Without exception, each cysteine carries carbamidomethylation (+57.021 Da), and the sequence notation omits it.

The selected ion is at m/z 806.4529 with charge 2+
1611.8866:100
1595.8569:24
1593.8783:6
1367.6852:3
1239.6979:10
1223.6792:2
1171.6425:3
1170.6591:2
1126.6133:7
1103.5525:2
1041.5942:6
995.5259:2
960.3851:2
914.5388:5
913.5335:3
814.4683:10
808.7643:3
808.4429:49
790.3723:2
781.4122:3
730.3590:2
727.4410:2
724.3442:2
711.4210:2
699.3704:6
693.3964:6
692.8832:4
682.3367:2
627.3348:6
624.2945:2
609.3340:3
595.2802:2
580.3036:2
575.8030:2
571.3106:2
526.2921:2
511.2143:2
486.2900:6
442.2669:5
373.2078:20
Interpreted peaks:
  373.2078 y3 +PEK
  486.2900 y4 +L
  727.4410 y6 +QL
  814.4683 y7 +S
  913.5335 y8 +V
  1041.5942 y9 +Q
  692.8832 y11^2+ +K(+86.04)E
  442.2669 b3 +INK(+86.04)
  571.3106 b4 +E
  699.3704 b5 +Q
  1126.6133 b9
  1239.6979 b10 +L
  682.3367 b5-NH3
  781.4122 b6-NH3
  995.5259 b8-H2O
Sequences that fit:
1. INK(+86.04)EQVSQLLPEK | 90%
PTMs: hydroxyisobutyrylation on K3; Molecular formula: C71H122N18O24; Share of listed intensity explained: 27%; Bond coverage: 8 of 12; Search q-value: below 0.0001; Protein's organism: Mus musculus

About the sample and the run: Taxon: Mus musculus. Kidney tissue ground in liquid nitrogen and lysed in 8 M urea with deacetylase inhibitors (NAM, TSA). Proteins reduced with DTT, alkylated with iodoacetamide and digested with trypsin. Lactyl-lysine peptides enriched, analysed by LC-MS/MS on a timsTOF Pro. Protease: trypsin. The measurements were made on timsTOF Pro. The peak lists were processed by MaxQuant, which moves fragments of known charge to their 1+ m/z.